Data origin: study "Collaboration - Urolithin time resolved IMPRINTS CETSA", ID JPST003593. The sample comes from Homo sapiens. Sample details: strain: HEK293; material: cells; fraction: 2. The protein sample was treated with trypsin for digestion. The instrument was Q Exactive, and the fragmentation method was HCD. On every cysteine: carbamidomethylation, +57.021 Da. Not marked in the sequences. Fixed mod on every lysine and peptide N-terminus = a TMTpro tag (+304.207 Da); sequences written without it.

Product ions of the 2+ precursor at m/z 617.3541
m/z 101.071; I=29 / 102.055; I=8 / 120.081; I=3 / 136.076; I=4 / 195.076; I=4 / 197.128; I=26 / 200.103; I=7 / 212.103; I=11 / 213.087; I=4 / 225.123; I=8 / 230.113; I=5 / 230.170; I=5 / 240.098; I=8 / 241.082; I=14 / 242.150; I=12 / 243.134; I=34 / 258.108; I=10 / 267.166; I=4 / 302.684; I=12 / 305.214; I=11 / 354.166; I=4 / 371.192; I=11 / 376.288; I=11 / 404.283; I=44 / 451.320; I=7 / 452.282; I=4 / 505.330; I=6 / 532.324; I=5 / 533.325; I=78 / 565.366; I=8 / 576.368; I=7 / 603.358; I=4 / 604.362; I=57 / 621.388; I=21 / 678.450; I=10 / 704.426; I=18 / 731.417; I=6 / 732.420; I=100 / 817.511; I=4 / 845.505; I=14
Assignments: 404.283 -> b1 +V; 533.325 -> b2 +E; 604.362 -> b3 +A; 732.420 -> b4 +Q; 845.505 -> b5 +L; 243.134 -> y2-H2O; 371.192 -> y3-H2O; 376.288 -> a1; 505.330 -> a2; 576.368 -> a3; 704.426 -> a4; 817.511 -> a5; 200.103 -> internal AQ; 230.113 -> internal QE-CO; 240.098 -> internal QE-H2O; 242.150 -> internal QL; 258.108 -> internal QE; 101.071 -> imm. Q; 102.055 -> imm. E; 305.214 -> whole tag
Best hit: VEAQLQEL
Conf.: 95%
PTMs: only the fixed ones | Elemental formula: C48[13C]7H93N11[15N]2O18 | Theoretical neutral mass: 1232.6937 Da | Precursor error: -0.0 ppm | Bonds covered: 5 of 7 | Protein's organism: Homo sapiens | Measured neutral mass: 1232.694 Da | Cleavage: one end was not made by the enzyme | Residues whose order the peaks leave open: Q6-L8